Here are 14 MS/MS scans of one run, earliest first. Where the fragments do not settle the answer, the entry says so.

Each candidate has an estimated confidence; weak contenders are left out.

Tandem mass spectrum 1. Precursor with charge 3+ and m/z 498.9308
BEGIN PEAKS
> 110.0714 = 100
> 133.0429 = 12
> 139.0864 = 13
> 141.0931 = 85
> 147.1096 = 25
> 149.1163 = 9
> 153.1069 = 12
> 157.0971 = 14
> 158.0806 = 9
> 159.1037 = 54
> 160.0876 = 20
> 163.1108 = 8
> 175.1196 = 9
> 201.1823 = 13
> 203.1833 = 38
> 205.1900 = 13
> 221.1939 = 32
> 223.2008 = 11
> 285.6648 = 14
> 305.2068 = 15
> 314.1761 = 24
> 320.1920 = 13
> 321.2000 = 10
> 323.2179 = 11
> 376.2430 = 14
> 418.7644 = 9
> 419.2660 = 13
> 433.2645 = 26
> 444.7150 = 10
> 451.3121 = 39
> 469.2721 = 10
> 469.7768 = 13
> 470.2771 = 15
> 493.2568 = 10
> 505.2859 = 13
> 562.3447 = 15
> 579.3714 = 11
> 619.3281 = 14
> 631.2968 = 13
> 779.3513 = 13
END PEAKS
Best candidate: [+304.2054]-QHGAGEC[+57.0215]K[+304.2054]
Reliability: 85%
Theoretical neutral mass: 1493.7870 Da
Backbone bonds with an ion: 4 of 7
Cleavage: one end was not made by the enzyme
Labelled peaks: {"imm. H": 110.0714, "imm. C(cam)": 133.0429, "b2++": 285.6648, "b3++": 314.1761, "b1+": 433.2645, "y1+": 451.3121, "parent-NH3+++": 493.2568}

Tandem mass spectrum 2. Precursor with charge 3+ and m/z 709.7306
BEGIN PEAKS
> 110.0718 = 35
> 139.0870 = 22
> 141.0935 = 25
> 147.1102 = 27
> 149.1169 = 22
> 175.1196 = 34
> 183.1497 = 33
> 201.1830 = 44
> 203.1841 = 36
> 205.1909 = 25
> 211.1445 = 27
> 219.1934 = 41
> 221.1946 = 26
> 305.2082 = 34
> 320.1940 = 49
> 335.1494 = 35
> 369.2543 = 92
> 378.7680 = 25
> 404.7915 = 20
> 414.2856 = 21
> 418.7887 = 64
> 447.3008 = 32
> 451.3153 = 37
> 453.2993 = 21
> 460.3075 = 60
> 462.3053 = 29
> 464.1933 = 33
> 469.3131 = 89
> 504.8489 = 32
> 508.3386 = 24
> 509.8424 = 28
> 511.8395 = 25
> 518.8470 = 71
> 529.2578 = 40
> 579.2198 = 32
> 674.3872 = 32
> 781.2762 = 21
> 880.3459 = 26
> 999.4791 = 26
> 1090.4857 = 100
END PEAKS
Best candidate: [+304.2054]-K[+304.2054]ISVM[+15.9949]ETDIFYR picked at isotope +1
Reliability: 30%
Labelled peaks: {"y1+": 175.1196, "whole tag": 305.2082, "b1++": 369.2543, "b3-H2O++": 460.3075, "b3++": 469.3131, "b4-H2O++": 509.8424, "b4++": 518.8470, "y8+": 1090.4857}

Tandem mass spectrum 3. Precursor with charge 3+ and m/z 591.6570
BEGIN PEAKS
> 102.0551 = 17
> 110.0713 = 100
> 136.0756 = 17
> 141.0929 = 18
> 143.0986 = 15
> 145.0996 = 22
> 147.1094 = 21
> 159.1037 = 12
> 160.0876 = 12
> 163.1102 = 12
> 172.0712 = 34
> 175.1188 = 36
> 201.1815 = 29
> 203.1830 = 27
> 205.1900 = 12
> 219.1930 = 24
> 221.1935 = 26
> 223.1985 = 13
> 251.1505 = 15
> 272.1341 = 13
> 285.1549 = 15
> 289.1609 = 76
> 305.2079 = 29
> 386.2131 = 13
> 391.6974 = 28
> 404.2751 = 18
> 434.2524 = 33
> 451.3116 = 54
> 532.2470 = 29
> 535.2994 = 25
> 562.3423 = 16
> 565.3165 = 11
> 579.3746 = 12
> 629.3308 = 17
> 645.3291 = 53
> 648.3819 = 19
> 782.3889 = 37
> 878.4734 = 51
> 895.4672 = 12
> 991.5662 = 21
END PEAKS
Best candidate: unidentified

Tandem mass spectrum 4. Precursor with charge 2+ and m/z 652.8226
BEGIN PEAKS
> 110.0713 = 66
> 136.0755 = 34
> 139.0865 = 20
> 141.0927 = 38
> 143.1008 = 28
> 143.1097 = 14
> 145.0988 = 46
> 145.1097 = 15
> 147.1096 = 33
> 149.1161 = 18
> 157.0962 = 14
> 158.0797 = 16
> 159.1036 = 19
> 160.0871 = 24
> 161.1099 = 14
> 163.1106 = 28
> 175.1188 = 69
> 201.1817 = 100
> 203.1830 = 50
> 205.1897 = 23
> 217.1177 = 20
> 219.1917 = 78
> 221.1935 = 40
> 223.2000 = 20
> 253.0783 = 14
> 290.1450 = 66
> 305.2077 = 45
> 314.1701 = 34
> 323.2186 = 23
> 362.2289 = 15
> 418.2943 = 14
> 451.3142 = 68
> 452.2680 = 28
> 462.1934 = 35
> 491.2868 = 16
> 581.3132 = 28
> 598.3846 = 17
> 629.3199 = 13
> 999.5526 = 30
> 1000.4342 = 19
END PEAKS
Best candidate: [+304.2054]-FLYN[+0.9840]GDDR
Reliability: 50%
Labelled peaks: {"imm. Y": 136.0755, "y1+": 175.1188, "y2+": 290.1450, "y4+": 462.1934}

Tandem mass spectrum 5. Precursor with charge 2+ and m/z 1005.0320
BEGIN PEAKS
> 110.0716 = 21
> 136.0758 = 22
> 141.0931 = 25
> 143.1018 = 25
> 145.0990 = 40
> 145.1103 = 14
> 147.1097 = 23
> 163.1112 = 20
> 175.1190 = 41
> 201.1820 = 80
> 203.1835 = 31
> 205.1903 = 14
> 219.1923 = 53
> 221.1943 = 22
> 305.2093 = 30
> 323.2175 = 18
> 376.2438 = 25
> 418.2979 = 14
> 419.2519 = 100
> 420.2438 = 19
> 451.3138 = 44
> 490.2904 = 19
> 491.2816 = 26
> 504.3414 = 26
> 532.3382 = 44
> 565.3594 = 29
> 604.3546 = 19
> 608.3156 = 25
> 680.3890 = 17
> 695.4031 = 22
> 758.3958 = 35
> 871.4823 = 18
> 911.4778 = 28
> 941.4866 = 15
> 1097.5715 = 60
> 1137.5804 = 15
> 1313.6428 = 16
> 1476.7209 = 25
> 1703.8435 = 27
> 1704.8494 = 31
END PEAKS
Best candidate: [+304.2054]-STDYGIFQIN[+0.9840]NK[+304.2054]
Reliability: 45%
Labelled peaks: {"imm. Y": 136.0758, "whole tag": 305.2093, "y1+": 451.3138, "y2+": 565.3594, "b3+": 608.3156, "y3+": 680.3890, "b6+": 941.4866}

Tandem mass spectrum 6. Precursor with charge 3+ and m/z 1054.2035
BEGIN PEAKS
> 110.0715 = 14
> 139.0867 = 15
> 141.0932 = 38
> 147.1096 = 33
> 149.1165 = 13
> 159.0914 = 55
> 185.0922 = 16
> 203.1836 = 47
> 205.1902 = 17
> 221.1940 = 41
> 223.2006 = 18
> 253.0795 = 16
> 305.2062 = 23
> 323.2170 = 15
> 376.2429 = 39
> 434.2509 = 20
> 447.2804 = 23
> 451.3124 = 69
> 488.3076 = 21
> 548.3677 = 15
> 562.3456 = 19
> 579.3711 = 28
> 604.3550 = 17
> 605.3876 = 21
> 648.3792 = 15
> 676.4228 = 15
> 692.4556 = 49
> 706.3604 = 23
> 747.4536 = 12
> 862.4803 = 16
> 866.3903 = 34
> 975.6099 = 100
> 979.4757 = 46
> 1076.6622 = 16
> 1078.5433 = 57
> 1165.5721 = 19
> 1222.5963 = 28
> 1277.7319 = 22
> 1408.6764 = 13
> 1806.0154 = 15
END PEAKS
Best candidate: [+304.2054]-AASGDC[+57.0215]IVSGWGTTSEGGSTPSVLQK[+304.2054]
Reliability: 99%
Theoretical neutral mass: 3159.5968 Da
Backbone bonds with an ion: 15 of 25
Cleavage: one end was not made by the enzyme
Labelled peaks: {"imm. W": 159.0914, "int PS": 185.0922, "b1+": 376.2429, "b2+": 447.2804, "y1+": 451.3124, "y6++": 488.3076, "y2-NH3+": 562.3456, "y2+": 579.3711, "y3+": 692.4556, "b5+": 706.3604, "b6+": 866.3903, "y6+": 975.6099, "b7+": 979.4757, "y7+": 1076.6622, "b8+": 1078.5433, "b9+": 1165.5721, "b10+": 1222.5963, "y10+": 1277.7319, "b11+": 1408.6764}

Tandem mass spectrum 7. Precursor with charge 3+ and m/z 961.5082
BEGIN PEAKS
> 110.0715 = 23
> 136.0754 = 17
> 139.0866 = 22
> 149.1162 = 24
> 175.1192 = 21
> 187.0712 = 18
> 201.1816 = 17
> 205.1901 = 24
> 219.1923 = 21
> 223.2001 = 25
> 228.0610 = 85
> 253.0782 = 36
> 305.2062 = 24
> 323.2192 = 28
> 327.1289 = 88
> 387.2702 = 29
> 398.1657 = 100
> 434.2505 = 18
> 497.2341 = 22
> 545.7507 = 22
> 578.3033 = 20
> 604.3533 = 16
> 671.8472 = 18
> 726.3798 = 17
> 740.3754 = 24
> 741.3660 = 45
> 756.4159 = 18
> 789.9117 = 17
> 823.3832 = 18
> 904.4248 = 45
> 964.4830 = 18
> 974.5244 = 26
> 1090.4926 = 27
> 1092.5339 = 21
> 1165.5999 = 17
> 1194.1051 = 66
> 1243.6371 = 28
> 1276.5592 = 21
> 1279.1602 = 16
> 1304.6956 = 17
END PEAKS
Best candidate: [+304.2054]-AAGTDHVTVADHVLVANVASFEAAGR
Reliability: 60%
Labelled peaks: {"imm. H": 110.0715, "y1+": 175.1192, "b11++": 671.8472, "b12++": 740.3754, "b13++": 789.9117, "y11+": 1092.5339, "y13+": 1304.6956}

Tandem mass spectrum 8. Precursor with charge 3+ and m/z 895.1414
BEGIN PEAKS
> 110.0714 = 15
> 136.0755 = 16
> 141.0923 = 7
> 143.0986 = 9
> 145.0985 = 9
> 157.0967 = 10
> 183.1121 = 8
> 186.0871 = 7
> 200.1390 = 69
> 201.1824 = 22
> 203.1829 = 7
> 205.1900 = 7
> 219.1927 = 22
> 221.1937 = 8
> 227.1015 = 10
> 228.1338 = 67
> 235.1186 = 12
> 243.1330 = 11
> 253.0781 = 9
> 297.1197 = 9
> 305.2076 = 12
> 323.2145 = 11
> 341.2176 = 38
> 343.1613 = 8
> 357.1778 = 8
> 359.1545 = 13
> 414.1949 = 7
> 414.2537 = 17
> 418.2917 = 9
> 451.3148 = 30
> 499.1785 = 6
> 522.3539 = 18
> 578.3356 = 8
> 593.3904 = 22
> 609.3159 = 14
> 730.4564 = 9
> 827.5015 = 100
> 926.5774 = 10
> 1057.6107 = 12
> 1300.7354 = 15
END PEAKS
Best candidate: NLIEGQSDAGGLDIGSVMVPHAAK[+304.2054]
Reliability: 90%
Theoretical neutral mass: 2682.3954 Da
Backbone bonds with an ion: 10 of 23
Labelled peaks: {"imm. H": 110.0714, "int GQ": 186.0871, "a2+": 200.1390, "b2+": 228.1338, "int PH": 235.1186, "int IE": 243.1330, "b3+": 341.2176, "int GGLD": 343.1613, "y5++": 414.2537, "y1+": 451.3148, "y2+": 522.3539, "y3+": 593.3904, "y4+": 730.4564, "y5+": 827.5015, "y6+": 926.5774, "y7+": 1057.6107, "y10+": 1300.7354}

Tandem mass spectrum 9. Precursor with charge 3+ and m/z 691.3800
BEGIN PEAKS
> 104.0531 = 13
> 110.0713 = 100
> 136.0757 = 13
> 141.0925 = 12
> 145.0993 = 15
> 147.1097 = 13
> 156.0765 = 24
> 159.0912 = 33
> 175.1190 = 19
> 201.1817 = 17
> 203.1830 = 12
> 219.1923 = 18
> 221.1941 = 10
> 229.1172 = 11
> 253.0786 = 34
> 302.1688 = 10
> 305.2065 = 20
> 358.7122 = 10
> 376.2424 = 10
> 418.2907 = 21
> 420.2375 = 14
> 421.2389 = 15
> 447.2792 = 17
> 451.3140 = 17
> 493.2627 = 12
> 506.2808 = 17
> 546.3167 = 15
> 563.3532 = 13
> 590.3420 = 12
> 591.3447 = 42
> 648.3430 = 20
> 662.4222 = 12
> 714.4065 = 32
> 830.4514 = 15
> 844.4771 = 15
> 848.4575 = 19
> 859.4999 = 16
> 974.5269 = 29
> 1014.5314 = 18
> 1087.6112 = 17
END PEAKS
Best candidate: [+304.2054]-IDDLSHLDTSNVLAVR
Reliability: 90%
Theoretical neutral mass: 2071.1216 Da
Backbone bonds with an ion: 7 of 15
Cleavage: one end was not made by the enzyme
Labelled peaks: {"imm. H": 110.0713, "y1+": 175.1190, "b1+": 418.2907, "b6++": 493.2627, "b3+": 648.3430, "b5-H2O+": 830.4514, "b5+": 848.4575, "y8+": 859.4999, "y9+": 974.5269, "y10+": 1087.6112}

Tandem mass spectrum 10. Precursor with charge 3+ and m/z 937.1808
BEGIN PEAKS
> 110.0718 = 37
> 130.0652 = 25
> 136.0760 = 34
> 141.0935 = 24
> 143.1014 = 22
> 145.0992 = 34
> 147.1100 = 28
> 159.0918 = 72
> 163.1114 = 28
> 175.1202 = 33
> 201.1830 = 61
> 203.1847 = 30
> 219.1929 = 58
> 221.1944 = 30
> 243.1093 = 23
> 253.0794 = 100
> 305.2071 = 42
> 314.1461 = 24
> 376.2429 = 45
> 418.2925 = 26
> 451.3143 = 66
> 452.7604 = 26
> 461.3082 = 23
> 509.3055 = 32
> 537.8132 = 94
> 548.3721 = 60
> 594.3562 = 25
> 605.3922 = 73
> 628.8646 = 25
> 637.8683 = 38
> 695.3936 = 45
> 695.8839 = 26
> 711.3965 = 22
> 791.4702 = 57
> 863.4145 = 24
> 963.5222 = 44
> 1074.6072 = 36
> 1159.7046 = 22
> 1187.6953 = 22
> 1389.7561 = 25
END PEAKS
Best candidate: [+304.2054]-RPSTSALGLSN[+0.9840]GLTWGDWGPK[+304.2054]
Reliability: 85%
Could also be: [+304.2054]-RPSTSALGLSNGLTWGDWGPK[+304.2054] picked at isotope +1 (confidence 10%)
Deamidation and a 13C precursor both add about 1 Da.
Theoretical neutral mass: 2808.5020 Da
Backbone bonds with an ion: 12 of 20
Labelled peaks, taking the likeliest candidate: {"imm. W": 159.0918, "y1+": 451.3143, "b6++": 452.7604, "b1+": 461.3082, "b7++": 509.3055, "b8++": 537.8132, "y2+": 548.3721, "b9++": 594.3562, "y3+": 605.3922, "b10-H2O++": 628.8646, "b10++": 637.8683, "b11++": 695.3936, "y4+": 791.4702, "y6+": 963.5222, "b8+": 1074.6072, "a9+": 1159.7046, "b9+": 1187.6953, "b11+": 1389.7561}

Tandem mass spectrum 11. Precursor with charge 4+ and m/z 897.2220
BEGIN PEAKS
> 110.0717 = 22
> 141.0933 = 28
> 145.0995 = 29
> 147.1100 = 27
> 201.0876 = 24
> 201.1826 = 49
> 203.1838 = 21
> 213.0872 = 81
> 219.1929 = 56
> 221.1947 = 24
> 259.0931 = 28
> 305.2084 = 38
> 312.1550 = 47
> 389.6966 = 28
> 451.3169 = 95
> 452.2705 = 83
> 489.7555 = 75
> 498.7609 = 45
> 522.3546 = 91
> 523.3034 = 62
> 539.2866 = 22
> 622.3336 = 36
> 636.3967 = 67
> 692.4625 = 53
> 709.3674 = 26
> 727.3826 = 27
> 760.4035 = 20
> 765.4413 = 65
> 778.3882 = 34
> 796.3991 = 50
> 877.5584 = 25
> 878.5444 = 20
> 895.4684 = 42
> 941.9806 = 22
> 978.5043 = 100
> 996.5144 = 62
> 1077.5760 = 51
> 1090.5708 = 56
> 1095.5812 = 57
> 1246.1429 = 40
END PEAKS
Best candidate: [+304.2054]-STESSVTVPDVPSIHDLFAEAEAGGAGLAK[+304.2054], carrying a sodium ion in place of a proton (+21.982 Da) at an undetermined site
Reliability: 40%
Labelled peaks: {"imm. H": 110.0717, "int AE": 201.0876, "int PD": 213.0872, "int VPD": 312.1550, "y1+": 451.3169, "y2+": 522.3546, "b3+": 622.3336, "y4+": 692.4625, "b4+": 709.3674, "y19+++": 727.3826, "y20+++": 760.4035, "b5-H2O+": 778.3882, "b5+": 796.3991, "b6+": 895.4684, "y16++": 941.9806, "b16++": 978.5043, "b7+": 996.5144, "b8-H2O+": 1077.5760, "y19++": 1090.5708, "b8+": 1095.5812, "y22++": 1246.1429}

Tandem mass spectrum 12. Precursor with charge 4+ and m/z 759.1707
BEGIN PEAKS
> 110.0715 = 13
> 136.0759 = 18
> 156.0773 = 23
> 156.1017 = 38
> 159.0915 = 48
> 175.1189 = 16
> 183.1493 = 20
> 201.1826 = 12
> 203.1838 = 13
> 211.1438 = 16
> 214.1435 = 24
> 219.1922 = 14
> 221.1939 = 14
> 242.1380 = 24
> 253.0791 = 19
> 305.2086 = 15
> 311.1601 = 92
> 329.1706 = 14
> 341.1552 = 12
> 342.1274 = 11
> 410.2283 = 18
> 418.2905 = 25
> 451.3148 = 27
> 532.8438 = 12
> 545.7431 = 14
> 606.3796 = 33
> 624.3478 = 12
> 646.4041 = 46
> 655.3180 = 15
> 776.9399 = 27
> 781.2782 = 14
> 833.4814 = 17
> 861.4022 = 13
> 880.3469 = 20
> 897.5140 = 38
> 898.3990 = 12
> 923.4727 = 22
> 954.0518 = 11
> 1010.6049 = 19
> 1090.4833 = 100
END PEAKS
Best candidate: [+304.2054]-LVDK[+304.2054]FPEDLQLVTSSEGILNAH
Reliability: 90%
Theoretical neutral mass: 3032.6644 Da
Backbone bonds with an ion: 10 of 21
Cleavage: one end was not made by the enzyme
Labelled peaks: {"imm. H": 110.0715, "y1+": 156.0773, "whole tag": 305.2086, "y3+": 341.1552, "int PED": 342.1274, "b1+": 418.2905, "b4++": 532.8438, "b5++": 606.3796, "y6+": 624.3478, "b6-NH3++": 646.4041, "b8++": 776.9399, "b9++": 833.4814, "b10++": 897.5140, "b11++": 954.0518}

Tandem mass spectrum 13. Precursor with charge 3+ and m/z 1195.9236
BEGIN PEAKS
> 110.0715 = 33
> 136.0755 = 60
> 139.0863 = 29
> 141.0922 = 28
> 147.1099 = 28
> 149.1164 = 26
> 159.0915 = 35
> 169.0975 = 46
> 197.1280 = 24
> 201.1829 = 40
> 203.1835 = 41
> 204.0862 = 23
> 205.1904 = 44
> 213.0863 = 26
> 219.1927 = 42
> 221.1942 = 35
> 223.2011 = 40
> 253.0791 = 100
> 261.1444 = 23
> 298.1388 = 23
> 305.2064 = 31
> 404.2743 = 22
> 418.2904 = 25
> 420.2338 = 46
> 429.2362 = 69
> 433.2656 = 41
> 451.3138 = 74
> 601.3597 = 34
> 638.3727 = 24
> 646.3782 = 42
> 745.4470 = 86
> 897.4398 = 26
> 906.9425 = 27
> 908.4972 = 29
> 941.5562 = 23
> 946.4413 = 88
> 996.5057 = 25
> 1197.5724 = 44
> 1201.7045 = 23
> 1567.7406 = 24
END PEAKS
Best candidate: [+304.2054]-DFTYDPVNWGDMPDLINELHN[+0.9840]DNIK[+304.2054] picked at isotope +1
Reliability: 45%
Labelled peaks: {"imm. H": 110.0715, "imm. Y": 136.0755, "imm. W": 159.0915, "b1+": 420.2338, "y1+": 451.3138, "y5+": 908.4972, "b5+": 946.4413, "b24++": 1567.7406}

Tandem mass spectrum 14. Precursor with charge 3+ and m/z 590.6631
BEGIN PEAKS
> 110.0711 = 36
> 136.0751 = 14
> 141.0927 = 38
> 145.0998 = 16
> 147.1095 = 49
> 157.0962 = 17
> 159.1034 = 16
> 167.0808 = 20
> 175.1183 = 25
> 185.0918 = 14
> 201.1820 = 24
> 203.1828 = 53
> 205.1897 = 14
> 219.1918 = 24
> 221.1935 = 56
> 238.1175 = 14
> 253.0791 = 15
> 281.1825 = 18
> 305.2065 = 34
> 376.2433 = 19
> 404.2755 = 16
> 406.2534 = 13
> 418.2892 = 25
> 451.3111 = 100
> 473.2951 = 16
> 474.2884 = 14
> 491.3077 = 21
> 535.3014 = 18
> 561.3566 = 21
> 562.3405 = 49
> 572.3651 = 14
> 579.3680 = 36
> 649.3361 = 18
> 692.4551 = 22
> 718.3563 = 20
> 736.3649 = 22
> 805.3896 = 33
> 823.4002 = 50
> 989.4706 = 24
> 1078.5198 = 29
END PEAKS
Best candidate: [+304.2054]-TEGGSSPSALQK[+304.2054]
Reliability: 99%
Theoretical neutral mass: 1768.9781 Da
Backbone bonds with an ion: 8 of 11
Cleavage: one end was not made by the enzyme
Labelled peaks: {"whole tag": 305.2065, "b1+": 406.2534, "y1+": 451.3111, "y6++": 474.2884, "b2+": 535.3014, "y2-H2O+": 561.3566, "y2-NH3+": 562.3405, "y2+": 579.3680, "b4+": 649.3361, "y3+": 692.4551, "b5-H2O+": 718.3563, "b5+": 736.3649, "b6-H2O+": 805.3896, "b6+": 823.4002, "b8-H2O+": 989.4706, "b9+": 1078.5198}

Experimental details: The sample was sourced from Penaeus vannamei. The sample: material: hepatopancreas; treatment: white spot syndrome virus infection; time: 12 h post infection. Peptides were produced with trypsin as the protease. Tandem mass spectra were obtained on Q Exactive HF.